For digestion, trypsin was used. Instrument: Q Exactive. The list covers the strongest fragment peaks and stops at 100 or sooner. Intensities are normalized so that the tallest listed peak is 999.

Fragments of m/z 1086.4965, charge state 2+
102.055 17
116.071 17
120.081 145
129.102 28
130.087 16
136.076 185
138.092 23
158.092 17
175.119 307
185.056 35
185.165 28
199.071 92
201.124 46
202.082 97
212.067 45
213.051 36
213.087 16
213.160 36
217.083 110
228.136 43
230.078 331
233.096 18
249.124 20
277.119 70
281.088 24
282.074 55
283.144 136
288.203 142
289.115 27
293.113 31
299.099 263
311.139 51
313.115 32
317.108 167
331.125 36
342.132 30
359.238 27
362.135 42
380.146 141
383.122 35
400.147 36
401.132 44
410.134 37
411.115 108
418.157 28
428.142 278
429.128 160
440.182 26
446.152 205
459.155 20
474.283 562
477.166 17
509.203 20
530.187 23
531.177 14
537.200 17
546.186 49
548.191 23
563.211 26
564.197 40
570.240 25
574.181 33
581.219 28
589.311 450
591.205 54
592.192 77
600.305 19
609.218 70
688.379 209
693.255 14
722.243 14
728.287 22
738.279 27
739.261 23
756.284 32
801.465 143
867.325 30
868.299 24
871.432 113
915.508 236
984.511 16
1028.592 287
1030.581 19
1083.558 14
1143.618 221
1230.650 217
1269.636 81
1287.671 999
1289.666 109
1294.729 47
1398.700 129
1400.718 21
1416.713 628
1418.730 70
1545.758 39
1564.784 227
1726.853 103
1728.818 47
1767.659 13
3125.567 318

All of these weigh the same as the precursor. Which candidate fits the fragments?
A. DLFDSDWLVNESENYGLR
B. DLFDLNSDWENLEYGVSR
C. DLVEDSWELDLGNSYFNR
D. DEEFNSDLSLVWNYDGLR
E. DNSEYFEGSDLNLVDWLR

E, sequence DNSEYFEGSDLNLVDWLR. Tally of matched b and y ions: 2 for A, 1 for B, 1 for C, 2 for D and 18 for E.

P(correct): 99%
Marked peaks:
1287.67  y11+
1416.71  y12+
474.28  y3+
589.31  y4+
230.08  b2+
175.12  y1+
1028.59  y8+
428.14  b4-H2O+
299.10  b3-H2O+
915.51  y7+
1143.62  y9+
1230.65  y10+
688.38  y5+
446.15  b4+
136.08  Imm-Y
317.11  b3+
429.13  b4-NH3+
120.08  Imm-F
801.47  y6+
288.20  y2+
380.15  int(SEY)
283.14  int(YF-CO)
1398.70  y12-H2O+
217.08  int(SE)
1726.85  y14+
202.08  a2+
199.07  int(SE-H2O)
592.19  b5-NH3+
609.22  b5+
277.12  int(FE)
591.21  b5-H2O+
311.14  int(YF)
212.07  b2-H2O+
228.14  int(LN)
362.14  int(SEY-H2O)
331.13  int(NSE)
213.05  b2-NH3+
213.16  int(LV)
756.28  b6+
313.12  int(NSE-H2O)
293.11  int(EY)
867.33  b7-H2O+
418.16  a4+
185.17  int(LV-CO)
581.22  a5+
289.12  a3+
738.28  b6-H2O+
440.18  int(EYF)
868.30  b7-NH3+
739.26  b6-NH3+
728.29  a6+
249.12  int(FE-CO)
102.06  Imm-E
158.09  y1-NH3+